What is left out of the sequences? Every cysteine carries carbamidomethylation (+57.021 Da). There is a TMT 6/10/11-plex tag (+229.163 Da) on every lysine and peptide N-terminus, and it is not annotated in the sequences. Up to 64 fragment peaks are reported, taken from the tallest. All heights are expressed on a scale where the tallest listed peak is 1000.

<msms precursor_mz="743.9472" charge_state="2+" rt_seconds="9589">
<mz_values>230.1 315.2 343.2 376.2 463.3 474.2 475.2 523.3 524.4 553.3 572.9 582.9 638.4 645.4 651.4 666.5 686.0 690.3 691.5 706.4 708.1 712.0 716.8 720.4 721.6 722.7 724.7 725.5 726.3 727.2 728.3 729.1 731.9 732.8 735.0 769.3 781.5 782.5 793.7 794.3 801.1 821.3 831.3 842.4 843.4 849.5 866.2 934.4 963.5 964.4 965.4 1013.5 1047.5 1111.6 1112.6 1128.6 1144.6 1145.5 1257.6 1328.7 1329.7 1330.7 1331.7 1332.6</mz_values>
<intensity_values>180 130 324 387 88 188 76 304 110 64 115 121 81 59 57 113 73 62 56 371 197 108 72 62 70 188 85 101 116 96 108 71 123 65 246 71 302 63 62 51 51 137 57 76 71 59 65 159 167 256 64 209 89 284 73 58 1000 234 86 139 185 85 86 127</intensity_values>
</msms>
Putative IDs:
1. LPLLDTNDK: 0.99
Formula: C61[13C]8H117N13[15N]2O20
Precursor error: -0.7 ppm
Explained intensity: 48%
Bonds covered: 6 of 8
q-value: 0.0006
From protein: Maestro heat-like repeat-containing protein family member 1 (Mroh1, E0CZ22)
Protein positions: 397-405
Taxon: Mus musculus
Labelled peaks: 376.2 [y1] | 706.4 [y4] | 821.3 [y5] | 934.4 [y6] | 1047.5 [y7] | 1144.6 [y8] | 572.9 [y8^2] | 343.2 [b1] | 553.3 [b3] | 666.5 [b4] | 781.5 [b5] | 1111.6 [b8] | 474.2 [y2-NH3] | 315.2 [a1] | 735.0 [p-H2O^2] | 475.2 [y2-NH3 isotope] | 782.5 [b5 isotope] | 1112.6 [b8 isotope] | 1145.5 [y8 isotope]

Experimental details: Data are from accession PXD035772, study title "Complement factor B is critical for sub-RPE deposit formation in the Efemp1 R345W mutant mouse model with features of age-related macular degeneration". The specimen is from Mus musculus. Enzyme: trypsin. Instrument used: Orbitrap Fusion Lumos. Fragmentation used: CID. Fragment masses are of low resolution, good to about 0.5 m/z.